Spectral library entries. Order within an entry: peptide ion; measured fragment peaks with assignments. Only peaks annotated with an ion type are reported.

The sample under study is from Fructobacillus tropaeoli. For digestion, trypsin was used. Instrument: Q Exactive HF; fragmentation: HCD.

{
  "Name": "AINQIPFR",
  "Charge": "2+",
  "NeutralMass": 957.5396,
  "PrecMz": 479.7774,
  "ms2": [[86.097, 100.0, "immonium L/I"], [157.133, 68.0, "a2"], [419.240, 44.5, "y3"], [243.108, 15.6, "NQ internal"], [185.128, 14.1, "b2"], [120.081, 12.3, "immonium F"], [774.427, 11.6, "y6"], [175.119, 11.5, "y1"], [532.322, 11.1, "y4"], [402.213, 8.9, "y3-NH3"], [660.380, 6.8, "y5"], [87.056, 6.5, "immonium N"], [70.066, 6.2, "immonium P"], [356.191, 4.2, "INQ internal"], [84.045, 3.7, "immonium Q-NH3"], [427.232, 3.0, "b4"], [101.071, 3.0, "immonium Q"], [299.173, 3.0, "b3"], [228.134, 2.6, "IN internal"], [401.231, 2.2, "y3-H2O"], [757.398, 2.1, "y6-NH3"], [245.129, 1.9, "PF internal"], [217.134, 1.8, "PF-CO internal"], [643.353, 1.7, "y5-NH3"], [322.187, 1.4, "y2"], [242.150, 1.3, "QI internal"]]
}
Match confidence: secure